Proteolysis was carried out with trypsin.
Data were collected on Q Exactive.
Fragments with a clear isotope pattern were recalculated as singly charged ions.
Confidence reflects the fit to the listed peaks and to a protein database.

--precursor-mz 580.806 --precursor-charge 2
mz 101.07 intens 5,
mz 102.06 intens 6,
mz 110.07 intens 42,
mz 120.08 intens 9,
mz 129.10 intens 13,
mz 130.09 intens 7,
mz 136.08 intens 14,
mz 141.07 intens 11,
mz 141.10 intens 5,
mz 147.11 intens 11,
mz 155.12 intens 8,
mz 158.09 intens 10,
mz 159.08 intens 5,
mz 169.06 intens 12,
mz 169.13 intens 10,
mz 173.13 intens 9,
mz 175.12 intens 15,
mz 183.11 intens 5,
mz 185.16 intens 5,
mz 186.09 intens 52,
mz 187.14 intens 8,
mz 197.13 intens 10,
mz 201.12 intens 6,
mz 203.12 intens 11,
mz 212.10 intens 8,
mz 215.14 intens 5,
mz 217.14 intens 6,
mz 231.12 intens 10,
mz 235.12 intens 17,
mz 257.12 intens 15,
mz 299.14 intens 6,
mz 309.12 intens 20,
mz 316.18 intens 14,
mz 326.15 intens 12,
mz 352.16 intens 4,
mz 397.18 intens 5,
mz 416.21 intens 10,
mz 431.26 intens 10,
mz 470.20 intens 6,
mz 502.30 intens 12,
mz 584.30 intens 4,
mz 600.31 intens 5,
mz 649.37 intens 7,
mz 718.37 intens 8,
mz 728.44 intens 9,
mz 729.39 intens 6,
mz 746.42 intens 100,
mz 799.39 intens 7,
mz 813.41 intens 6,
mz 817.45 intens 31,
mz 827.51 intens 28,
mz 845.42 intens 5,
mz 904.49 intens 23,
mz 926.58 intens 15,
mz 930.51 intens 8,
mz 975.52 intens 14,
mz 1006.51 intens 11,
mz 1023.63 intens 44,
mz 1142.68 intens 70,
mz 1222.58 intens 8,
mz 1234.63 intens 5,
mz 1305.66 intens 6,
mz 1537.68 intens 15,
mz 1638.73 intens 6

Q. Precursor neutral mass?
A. Neutral mass = 2 × (m/z − 1.00728) = 1159.597 Da.

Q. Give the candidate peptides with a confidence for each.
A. ANASAPFAGNLK [near certain, 99%]

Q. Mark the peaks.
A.
m/z 147.11: y1
m/z 431.26: y4
m/z 502.30: y5
m/z 649.37: y6
m/z 746.42: y7
m/z 817.45: y8
m/z 904.49: y9
m/z 975.52: y10
m/z 186.09: b2
m/z 257.12: b3
m/z 129.10: y1-18
m/z 130.09: y1-17
m/z 729.39: y7-17
m/z 169.06: b2-17
m/z 326.15: b4-18
m/z 397.18: b5-18
m/z 158.09: a2
m/z 120.08: Imm-F

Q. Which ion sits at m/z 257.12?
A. That peak, m/z 257.12, is b3: the first 3 residues (ANA), charge 1+.

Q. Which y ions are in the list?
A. y1, y4, y5, y6, y7, y8, y9 and y10.